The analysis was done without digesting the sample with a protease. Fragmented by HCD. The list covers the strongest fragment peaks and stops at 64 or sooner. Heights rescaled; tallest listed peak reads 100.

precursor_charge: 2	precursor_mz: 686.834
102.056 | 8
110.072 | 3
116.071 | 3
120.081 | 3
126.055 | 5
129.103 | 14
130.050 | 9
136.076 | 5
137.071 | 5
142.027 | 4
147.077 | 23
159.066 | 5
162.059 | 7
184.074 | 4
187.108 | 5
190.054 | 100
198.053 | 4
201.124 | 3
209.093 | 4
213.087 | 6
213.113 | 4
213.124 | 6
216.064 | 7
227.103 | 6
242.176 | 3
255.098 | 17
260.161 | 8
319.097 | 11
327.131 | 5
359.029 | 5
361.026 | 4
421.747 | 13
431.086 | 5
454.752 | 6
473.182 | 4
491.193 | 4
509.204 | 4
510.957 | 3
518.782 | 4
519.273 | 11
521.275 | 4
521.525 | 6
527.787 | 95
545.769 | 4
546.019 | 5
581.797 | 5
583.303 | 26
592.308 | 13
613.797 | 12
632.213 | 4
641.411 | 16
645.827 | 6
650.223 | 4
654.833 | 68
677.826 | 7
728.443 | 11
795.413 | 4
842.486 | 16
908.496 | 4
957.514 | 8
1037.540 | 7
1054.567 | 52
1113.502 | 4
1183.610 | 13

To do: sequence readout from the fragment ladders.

Charge 2+ and m/z 686.834 put the neutral mass of the precursor at 1371.653 Da.

y series, C-terminal end first, starting from the mass of water plus a proton (19.018):
y1 147.077: +128.059 = Q
y2 260.161: +113.084 = L/I
y ion 641.411: +381.250 = an open gap
y ion 728.443: +87.032 = S
y ion 842.486: +114.043 = N
y ion 957.514: +115.028 = D
y ion 1054.567: +97.053 = P
y ion 1183.610: +129.043 = E
The gap from the last y ion to the whole peptide (MH+) is 189.05, which corresponds to M(+15.99) with the terminal +42.01

The b series goes from the N-terminus, and its starting value is a proton (1.007):
b1 190.054: +189.047 = M(+15.99) with the terminal +42.01
b2 319.097: +129.043 = E
b ion 1113.502: +794.405 = an open gap
Last b ion to whole peptide (MH+, less water): 241.15 = tentatively L/I + Q, order unknown

These singly charged ions give only part of the sequence: (+42.01)-M(+15.99)EPDNS[gap 381.250]LQ. Leu and Ile weigh the same, so both are written L.

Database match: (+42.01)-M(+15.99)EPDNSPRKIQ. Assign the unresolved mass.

381.250: PRK, 381.249 by calculation
The whole peptide comes to 1371.645 Da, against 1371.653 measured.

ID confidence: almost certain
Fragment assignments: b1 (190.054), y9^2 (527.787), p-CH4SO^2 (654.833), y9 (1054.567), y10-H2O^2 (583.303), y1 (147.077), b2-CH4SO (255.098), y5 (641.411), y7 (842.486), y10 (1183.610), y10^2 (592.308), y7^2 (421.747), b10^2 (613.797), b2 (319.097), y6 (728.443), y9-NH3^2 (519.273), y1-NH3 (130.050), y8 (957.514), y2 (260.161), immonium E (102.056), a1 (162.059), y9-NH3 (1037.540), p-H2O^2 (677.826), int. EP (227.103), int. PD (213.087), int. PDN (327.131), b9 (1113.502), y9-H2O^2 (518.782), int. EP-H2O (209.093)